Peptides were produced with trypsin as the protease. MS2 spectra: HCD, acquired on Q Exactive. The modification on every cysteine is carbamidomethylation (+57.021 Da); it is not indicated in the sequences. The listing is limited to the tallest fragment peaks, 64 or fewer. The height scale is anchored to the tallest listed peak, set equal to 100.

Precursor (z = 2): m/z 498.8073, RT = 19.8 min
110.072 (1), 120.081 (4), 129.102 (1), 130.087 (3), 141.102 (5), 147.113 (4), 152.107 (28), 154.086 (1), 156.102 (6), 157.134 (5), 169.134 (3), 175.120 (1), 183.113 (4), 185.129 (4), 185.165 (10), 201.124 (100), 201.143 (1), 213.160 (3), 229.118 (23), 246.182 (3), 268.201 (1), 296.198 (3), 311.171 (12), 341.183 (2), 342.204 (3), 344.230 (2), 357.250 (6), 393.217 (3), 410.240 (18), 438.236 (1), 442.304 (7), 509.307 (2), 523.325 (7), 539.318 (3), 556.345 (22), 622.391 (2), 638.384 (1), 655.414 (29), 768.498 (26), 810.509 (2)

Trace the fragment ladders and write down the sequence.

Neutral precursor mass: 995.600 Da, from m/z 498.8073 at charge 2+.

Take water plus a proton (19.018) as the start and read the y series from the C-terminus:
y1 147.113: +128.095 = K
y2 246.182: +99.069 = V
y ion 442.304: +196.122 = possibly P + V (order not shown)
y ion 556.345: +114.041 = N
y ion 655.414: +99.069 = V
y ion 768.498: +113.084 = L/I
Last y ion to MH+: 228.11 = possibly D + L/I, or E + V, or M + P (order not shown)

b series read N-terminus first; origin at a proton (1.007):
b2 229.118: +228.111 = possibly D + L/I, or E + V, or M + P (order not shown)
b3 342.204: +113.086 = L/I

These singly charged ions give only part of the sequence: <gap 228.111>LVN<gap 196.122>VK. L = Leu or Ile.

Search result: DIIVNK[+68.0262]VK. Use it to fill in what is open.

228.111: DI, 228.111 by calculation
196.122: K[+68.0262], 196.121 by calculation
Calculated mass 995.602 Da; observed 995.600 Da.

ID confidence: 0.99
Explained peaks: 129.10: y1-H2O | 130.09: y1-NH3 | 147.11: y1 | 185.17: int IV-CO | 201.12: a2 | 213.16: int IV | 229.12: b2 | 246.18: y2 | 268.20: int K[+68.0262]V-CO | 296.20: int K[+68.0262]V | 311.17: int NK[+68.0262] | 342.20: b3 | 410.24: int VNK[+68.0262] | 442.30: y3 | 509.31: int VNK[+68.0262]V | 523.33: int IVNK[+68.0262] | 539.32: y4-NH3 | 556.35: y4 | 638.38: y5-NH3 | 655.41: y5 | 768.50: y6